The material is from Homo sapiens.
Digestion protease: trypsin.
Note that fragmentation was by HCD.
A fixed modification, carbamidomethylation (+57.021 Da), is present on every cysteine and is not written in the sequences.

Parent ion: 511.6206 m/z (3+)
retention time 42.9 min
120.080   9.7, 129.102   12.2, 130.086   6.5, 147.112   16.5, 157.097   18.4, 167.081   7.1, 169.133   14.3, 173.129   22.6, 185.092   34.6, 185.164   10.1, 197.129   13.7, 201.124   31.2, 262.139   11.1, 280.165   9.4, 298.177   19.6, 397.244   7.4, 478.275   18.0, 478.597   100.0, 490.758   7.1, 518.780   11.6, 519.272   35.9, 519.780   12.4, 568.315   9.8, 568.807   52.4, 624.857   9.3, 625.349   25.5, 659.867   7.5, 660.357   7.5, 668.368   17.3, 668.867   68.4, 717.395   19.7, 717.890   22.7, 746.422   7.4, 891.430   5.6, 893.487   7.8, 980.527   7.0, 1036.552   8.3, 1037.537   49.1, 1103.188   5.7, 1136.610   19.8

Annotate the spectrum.
immonium F 120.080; y1-H2O 129.102; y1-NH3 130.086; y1 147.112; VG internal 157.097; PS-H2O internal 167.081; a2 169.133; SL-CO internal 173.129; PS internal 185.092; b2 197.129; SL internal 201.124; y2 262.139; PSL-H2O internal 280.165; PSL internal 298.177; b4 397.244; y13³⁺ 478.597; y8²⁺ 490.758; y9²⁺ 519.272; y10²⁺ 568.807; y11²⁺ 625.349; y12-H2O²⁺ 659.867; y12-NH3²⁺ 660.357; y12²⁺ 668.867; y13²⁺ 717.395; y13²⁺+i 717.890; y6 746.422; y7 893.487; y8 980.527; y9 1037.537; y10 1136.610

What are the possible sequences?
VPSLVGSFIRSQN(deam)K, good